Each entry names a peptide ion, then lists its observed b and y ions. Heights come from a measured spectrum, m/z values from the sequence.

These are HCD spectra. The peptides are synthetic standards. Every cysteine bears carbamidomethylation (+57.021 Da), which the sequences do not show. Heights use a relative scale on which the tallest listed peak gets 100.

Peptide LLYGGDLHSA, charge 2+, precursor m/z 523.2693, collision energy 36
177.087   5 (y2);
227.175   63 (b2);
314.146   100 (y3);
410.185   2 (y8^2);
427.230   26 (y4);
542.257   5 (y5);
599.278   18 (y6);
656.300   75 (y7);
819.363   79 (y8);
932.447   10 (y9)

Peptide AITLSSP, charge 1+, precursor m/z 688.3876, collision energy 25
116.071   16 (y1);
185.128   30 (b2);
203.103   22 (y2);
286.176   90 (b3);
399.260   100 (b4);
486.292   46 (b5);
573.324   34 (b6)

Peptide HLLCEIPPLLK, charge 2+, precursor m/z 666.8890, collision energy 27
147.113   16 (y1);
251.150   100 (b2);
260.197   17 (y2);
364.234   18 (b3);
373.281   2 (y3);
383.699   2 (b6^2);
432.226   13 (b7^2);
470.334   7 (y4);
480.752   6 (b8^2);
485.276   2 (y8^2);
524.265   6 (b4);
537.294   2 (b9^2);
541.818   3 (y9^2);
567.386   72 (y5);
593.836   2 (b10^2);
598.360   4 (y10^2);
653.308   15 (b5);
680.471   12 (y6);
766.392   59 (b6);
809.513   10 (y7);
863.444   5 (b7);
960.497   1 (b8);
969.544   34 (y8);
1073.581   19 (b9);
1082.628   94 (y9);
1186.665   13 (b10);
1195.712   14 (y10)

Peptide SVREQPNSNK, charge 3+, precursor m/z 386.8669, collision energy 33
147.113   51 (y1);
172.108   5 (b3^2);
187.108   32 (b2);
236.629   3 (b4^2);
261.156   36 (y2);
280.145   30 (y5^2);
300.659   5 (b5^2);
343.209   40 (b3);
348.188   69 (y3);
462.231   57 (y4);
472.251   59 (b4);
486.746   19 (y8^2);
559.283   73 (y5);
600.310   100 (b5)

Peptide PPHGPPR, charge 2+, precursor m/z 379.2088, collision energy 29
175.119   19 (y1);
272.172   3 (y2);
282.156   100 (y5^2);
330.682   60 (y6^2);
369.224   17 (y3);
426.246   94 (y4);
563.305   38 (y5);
660.358   33 (y6)

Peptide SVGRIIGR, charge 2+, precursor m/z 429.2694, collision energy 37
175.119   87 (y1);
187.108   66 (b2);
200.619   1 (b4^2);
232.140   44 (y2);
244.129   8 (b3);
307.708   9 (y5^2);
336.219   23 (y6^2);
345.224   59 (y3);
385.753   13 (y7^2);
400.230   67 (b4);
458.309   100 (y4);
513.314   25 (b5);
614.410   3 (y5);
626.398   31 (b6);
671.431   8 (y6);
683.420   26 (b7)

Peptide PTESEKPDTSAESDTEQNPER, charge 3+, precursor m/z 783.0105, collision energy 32
175.119   19 (y1);
199.108   32 (b2);
304.162   4 (y2);
328.150   13 (b3);
401.214   72 (y3);
415.182   8 (b4);
437.207   7 (y7^2);
442.703   9 (b8^2);
493.227   5 (b9^2);
515.257   41 (y4);
536.743   9 (b10^2);
538.236   3 (y9^2);
544.225   16 (b5);
572.262   9 (b11^2);
636.783   19 (b12^2);
643.316   55 (y5);
672.320   22 (b6);
680.299   11 (b13^2);
737.813   17 (b14^2);
772.358   39 (y6);
788.336   10 (b15^2);
838.356   9 (y15^2);
852.858   6 (b16^2);
873.406   59 (y7);
884.400   8 (b8);
902.403   6 (y16^2);
916.887   4 (b17^2);
985.447   6 (b9);
988.433   46 (y8);
1010.440   15 (y18^2);
1072.479   8 (b10);
1074.962   20 (y19^2);
1075.465   100 (y9);
1125.486   31 (y20^2);
1143.516   14 (b11);
1204.508   34 (y10);
1272.559   9 (b12);
1275.545   16 (y11);
1359.591   5 (b13);
1362.577   8 (y12);
1463.625   6 (y13);
1675.704   18 (y15)

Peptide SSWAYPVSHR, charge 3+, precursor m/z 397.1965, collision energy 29
156.593   1 (y2^2);
175.071   16 (b2);
175.119   20 (y1);
200.109   1 (y3^2);
298.169   63 (y5^2);
312.178   7 (y2);
361.151   4 (b3);
379.701   12 (y6^2);
399.210   58 (y3);
415.219   1 (y7^2);
432.188   4 (b4);
498.278   28 (y4);
595.331   100 (y5);
758.394   21 (y6);
829.432   16 (y7)